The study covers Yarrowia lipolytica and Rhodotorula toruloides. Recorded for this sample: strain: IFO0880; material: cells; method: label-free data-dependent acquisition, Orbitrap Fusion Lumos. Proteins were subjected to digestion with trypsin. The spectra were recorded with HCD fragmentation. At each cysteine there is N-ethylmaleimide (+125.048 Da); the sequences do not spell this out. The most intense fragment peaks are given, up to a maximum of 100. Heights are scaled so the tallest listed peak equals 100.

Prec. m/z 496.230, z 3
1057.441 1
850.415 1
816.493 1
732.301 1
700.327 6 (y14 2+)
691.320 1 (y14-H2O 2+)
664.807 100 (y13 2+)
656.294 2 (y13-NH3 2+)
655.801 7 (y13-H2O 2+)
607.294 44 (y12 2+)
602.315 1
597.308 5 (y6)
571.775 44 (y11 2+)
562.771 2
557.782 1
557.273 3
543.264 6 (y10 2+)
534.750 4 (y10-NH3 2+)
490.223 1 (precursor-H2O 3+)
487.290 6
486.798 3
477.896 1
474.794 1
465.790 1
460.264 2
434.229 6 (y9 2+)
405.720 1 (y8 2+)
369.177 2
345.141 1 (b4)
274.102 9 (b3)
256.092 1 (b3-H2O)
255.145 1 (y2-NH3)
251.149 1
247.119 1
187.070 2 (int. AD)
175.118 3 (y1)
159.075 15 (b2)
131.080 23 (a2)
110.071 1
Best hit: SADAGW[Dioxidation]GGRPGGNPR (strong, 90%)
PTMs: dioxidation on W6 | Molecular formula: C60H91N23O22 | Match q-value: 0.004 | Order not fixed by the main ion series: G8-R9, P10-P14